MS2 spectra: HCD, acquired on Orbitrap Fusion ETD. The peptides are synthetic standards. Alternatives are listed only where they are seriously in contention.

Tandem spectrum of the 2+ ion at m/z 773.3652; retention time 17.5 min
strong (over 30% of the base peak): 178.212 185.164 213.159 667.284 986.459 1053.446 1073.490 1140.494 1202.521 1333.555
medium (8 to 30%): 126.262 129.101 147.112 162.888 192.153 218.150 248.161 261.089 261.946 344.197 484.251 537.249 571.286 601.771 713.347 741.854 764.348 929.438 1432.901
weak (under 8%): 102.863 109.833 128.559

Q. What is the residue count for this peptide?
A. The peptide has 15 residues.

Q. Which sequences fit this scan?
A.
1. VIMESGESAASHEAK	99%

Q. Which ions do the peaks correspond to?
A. y(1)-18 at 129.10, y(1) at 147.11, a(2) at 185.16, b(2) at 213.16, y(2) at 218.15, int(ME) at 261.09, b(3) at 344.20, y(4) at 484.25, y(11)^2 at 537.25, y(5) at 571.29, y(12)^2 at 601.77, y(13)^2 at 667.28, y(7) at 713.35, parent-18^2 at 764.35, y(9) at 929.44, y(10) at 986.46, y(11) at 1073.49, y(12) at 1202.52, y(13) at 1333.56